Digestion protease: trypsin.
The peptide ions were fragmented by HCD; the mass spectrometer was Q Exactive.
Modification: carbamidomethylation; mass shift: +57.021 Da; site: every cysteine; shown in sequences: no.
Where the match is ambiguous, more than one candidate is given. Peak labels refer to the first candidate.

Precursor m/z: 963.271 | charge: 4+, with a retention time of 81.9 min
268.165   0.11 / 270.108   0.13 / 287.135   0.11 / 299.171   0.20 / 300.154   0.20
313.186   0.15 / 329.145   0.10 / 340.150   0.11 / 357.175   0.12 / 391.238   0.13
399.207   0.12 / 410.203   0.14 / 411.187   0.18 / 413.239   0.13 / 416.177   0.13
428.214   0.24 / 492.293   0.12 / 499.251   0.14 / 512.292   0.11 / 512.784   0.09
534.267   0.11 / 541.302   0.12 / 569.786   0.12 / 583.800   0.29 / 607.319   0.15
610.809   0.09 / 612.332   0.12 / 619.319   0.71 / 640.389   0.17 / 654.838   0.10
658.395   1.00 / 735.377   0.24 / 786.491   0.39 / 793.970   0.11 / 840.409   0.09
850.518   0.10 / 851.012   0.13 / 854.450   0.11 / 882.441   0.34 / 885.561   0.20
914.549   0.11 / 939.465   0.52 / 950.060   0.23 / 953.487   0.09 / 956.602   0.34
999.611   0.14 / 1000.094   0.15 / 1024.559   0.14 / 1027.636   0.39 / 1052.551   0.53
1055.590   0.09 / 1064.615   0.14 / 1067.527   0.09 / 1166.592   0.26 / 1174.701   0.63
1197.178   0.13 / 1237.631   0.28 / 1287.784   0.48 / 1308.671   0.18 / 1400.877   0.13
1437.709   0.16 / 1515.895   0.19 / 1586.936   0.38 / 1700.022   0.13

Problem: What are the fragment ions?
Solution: y3 = 391.24, y6 = 658.40, y7 = 786.49, y8 = 885.56, y9 = 956.60, y10 = 1027.64, y11 = 1174.70, y12 = 1287.78, y13 = 1400.88, y14 = 1515.90, y15 = 1586.94, y15²⁺ = 793.97, y16 = 1700.02, y16²⁺ = 850.52, y17²⁺ = 914.55, y18²⁺ = 950.06, b5 = 492.29, b6 = 607.32, b7 = 735.38, b8 = 882.44, b9 = 939.47, b10 = 1052.55, b11 = 1166.59, b11²⁺ = 583.80, b12 = 1237.63, b12²⁺ = 619.32, b13 = 1308.67, b13²⁺ = 654.84, b14 = 1437.71, b12-NH3²⁺ = 610.81, a8 = 854.45, a10 = 1024.56, int. PGI = 268.17, int. SAQ = 287.14, int. INA = 299.17, int. EVA = 300.15, int. AQI = 313.19, int. AQE = 329.15, int. QEV = 357.18, int. PGIM = 399.21, int. IADI = 413.24, int. ESAQ = 416.18, int. AQEV = 428.21, int. PGIMI = 512.29, y16²⁺ M+1 = 851.01

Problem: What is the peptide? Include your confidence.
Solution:
1. VAALHDQFGINAAESAQEVAQIADIIFAAVKPGIMIK (0.99)

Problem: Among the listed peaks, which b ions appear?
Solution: b5, b6, b7, b8, b9, b10, b11, b12, b13 and b14.

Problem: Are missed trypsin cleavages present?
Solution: None present.

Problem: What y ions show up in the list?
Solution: y3, y6, y7, y8, y9, y10, y11, y12, y13, y14, y15, y16, y17 and y18.